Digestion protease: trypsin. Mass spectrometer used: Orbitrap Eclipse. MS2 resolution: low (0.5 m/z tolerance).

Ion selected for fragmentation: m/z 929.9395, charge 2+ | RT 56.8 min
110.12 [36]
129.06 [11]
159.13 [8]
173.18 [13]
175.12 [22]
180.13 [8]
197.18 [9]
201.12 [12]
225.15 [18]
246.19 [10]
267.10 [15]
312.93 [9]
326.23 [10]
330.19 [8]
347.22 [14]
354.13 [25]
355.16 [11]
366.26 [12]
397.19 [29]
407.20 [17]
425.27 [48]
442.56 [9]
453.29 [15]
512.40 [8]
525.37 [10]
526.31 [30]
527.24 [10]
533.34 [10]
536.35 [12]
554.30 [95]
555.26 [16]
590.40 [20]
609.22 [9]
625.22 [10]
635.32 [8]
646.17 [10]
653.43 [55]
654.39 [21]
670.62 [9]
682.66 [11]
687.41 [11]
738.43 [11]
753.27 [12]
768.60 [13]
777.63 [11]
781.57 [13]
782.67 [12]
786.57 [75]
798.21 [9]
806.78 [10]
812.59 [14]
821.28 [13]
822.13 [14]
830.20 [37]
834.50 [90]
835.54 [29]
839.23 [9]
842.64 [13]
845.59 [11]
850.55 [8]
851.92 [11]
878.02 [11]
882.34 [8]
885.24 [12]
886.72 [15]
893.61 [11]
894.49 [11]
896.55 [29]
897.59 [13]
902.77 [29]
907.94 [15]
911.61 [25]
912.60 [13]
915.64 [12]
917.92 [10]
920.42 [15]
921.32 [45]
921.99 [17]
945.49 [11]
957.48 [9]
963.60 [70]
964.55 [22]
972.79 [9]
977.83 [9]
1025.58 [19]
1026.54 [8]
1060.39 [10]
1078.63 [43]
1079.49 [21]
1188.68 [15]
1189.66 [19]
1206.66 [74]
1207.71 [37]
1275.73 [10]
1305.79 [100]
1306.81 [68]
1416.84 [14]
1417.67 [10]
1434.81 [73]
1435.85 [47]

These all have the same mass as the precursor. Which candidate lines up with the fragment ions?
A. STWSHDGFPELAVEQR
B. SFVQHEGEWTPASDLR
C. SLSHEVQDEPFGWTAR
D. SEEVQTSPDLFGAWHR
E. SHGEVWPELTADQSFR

C, peptide SLSHEVQDEPFGWTAR. Matched b and y ions by option: 5 for A, 6 for B, 23 for C, 4 for D and 7 for E.

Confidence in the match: 99%
Fragment annotation:
mz,ion
110.12,imm H
159.13,imm W
173.18,a2
175.12,y1
201.12,b2
246.19,y2
347.22,y3
425.27,b4
533.34,y4
536.35,b5-H2O
554.30,b5
555.26,b5+i
590.40,y5
653.43,b6
654.39,b6+i
781.57,b7
786.57,y13^2
830.20,y14^2
834.50,y7
835.54,y7+i
886.72,y15^2
896.55,b8
897.59,b8+i
921.32,precursor-H2O^2
963.60,y8
964.55,y8+i
1025.58,b9
1026.54,b9+i
1078.63,y9
1079.49,y9+i
1188.68,y10-H2O
1189.66,y10-NH3
1206.66,y10
1207.71,y10+i
1305.79,y11
1306.81,y11+i
1434.81,y12
1435.85,y12+i